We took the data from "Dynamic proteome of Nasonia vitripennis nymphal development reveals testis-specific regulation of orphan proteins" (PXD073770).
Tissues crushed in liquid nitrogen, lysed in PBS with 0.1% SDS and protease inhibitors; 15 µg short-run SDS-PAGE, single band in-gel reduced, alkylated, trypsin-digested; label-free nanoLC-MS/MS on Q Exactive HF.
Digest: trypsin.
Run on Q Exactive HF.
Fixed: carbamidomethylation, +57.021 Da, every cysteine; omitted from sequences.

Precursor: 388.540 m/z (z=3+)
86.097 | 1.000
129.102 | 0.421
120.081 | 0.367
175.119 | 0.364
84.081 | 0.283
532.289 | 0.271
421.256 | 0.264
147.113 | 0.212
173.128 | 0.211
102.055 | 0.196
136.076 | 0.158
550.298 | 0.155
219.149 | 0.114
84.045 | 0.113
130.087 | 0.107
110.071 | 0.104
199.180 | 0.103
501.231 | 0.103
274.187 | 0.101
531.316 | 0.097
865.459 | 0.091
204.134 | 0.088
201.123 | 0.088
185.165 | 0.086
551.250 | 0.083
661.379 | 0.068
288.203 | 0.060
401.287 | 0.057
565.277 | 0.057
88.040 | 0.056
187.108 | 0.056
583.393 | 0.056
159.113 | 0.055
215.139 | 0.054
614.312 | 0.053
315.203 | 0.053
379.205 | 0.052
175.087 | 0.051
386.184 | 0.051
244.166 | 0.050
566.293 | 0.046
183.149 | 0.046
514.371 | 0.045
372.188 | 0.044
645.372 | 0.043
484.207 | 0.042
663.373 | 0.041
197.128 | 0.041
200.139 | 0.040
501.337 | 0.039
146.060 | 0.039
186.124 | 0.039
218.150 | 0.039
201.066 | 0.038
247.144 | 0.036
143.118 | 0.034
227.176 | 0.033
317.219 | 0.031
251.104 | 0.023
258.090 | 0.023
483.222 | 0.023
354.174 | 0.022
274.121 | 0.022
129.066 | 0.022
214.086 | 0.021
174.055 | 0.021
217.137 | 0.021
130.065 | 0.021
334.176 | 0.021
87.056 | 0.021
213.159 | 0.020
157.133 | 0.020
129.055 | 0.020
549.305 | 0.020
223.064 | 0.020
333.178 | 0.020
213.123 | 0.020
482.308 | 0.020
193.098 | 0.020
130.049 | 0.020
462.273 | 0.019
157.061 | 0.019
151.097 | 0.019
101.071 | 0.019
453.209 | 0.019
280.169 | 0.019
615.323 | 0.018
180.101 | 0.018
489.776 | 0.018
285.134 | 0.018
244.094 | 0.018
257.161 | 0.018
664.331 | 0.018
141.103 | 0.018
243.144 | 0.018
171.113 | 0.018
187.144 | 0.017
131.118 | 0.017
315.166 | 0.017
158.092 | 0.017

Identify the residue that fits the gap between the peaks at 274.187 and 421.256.
Gap 147.069: phenylalanine (F), residue mass 147.068.

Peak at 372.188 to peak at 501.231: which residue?
The distance between the peaks is 129.043, which fits the residue mass of glutamate (E), 129.043.

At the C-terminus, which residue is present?
Residue: arginine (R).

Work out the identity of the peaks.
m/z 175.119: y1
m/z 274.187: y2
m/z 421.256: y3
m/z 550.298: y4
m/z 243.144: b2
m/z 372.188: b3
m/z 501.231: b4
m/z 614.312: b5
m/z 158.092: y1-NH3
m/z 257.161: y2-NH3
m/z 532.289: y4-H2O
m/z 645.372: y5-H2O
m/z 354.174: b3-H2O
m/z 483.222: b4-H2O
m/z 484.207: b4-NH3
m/z 84.045: Imm-E-H2O
m/z 84.081: Imm-K-NH3
m/z 86.097: Imm-L/I
m/z 87.056: Imm-N
m/z 102.055: Imm-E
m/z 120.081: Imm-F

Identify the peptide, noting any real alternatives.
KNEELEFVR
Certainty: almost certain

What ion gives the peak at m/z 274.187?
That peak, m/z 274.187, is y2: the last 2 residues (VR), charge 1+.

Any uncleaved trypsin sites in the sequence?
1 missed, following K1.